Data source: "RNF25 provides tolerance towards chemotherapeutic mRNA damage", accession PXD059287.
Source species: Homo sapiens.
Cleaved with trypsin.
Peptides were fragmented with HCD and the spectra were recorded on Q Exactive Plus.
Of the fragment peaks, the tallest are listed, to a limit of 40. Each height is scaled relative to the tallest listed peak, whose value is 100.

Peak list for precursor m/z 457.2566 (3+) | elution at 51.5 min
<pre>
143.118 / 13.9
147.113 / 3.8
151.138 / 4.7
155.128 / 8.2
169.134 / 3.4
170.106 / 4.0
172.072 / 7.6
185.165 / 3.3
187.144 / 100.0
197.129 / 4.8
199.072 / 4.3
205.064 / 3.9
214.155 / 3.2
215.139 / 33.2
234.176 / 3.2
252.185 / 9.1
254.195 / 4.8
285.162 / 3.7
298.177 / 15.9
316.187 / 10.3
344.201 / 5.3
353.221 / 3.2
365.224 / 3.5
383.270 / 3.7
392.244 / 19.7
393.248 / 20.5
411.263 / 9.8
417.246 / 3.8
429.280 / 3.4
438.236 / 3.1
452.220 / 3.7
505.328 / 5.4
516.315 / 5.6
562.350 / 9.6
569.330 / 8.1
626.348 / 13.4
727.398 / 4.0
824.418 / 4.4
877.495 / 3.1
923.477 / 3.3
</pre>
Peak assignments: 151.14 is y1, 187.14 is a2, 197.13 is b2-H2O, 205.06 is int. GM[Oxidation], 215.14 is b2, 234.18 is y2-H2O, 252.19 is y2, 298.18 is b3-H2O, 316.19 is b3, 392.24 is y4-CH4SO, 411.26 is b4-H2O, 438.24 is y4-H2O, 505.33 is y5-CH4SO, 562.35 is y6-CH4SO, 569.33 is y5, 626.35 is y6, 727.40 is y7, 824.42 is y8-H2O, 877.50 is y9-CH4SO, 923.48 is y9-H2O
First choice: TLTIVDTGIGM[Oxidation]TK[Label:2H(4)] (weak, 50%) / TLTLVDTGIGM[Oxidation]TK[Label:2H(4)] (weak, 50%)
Neutral mass: 1368.748 Da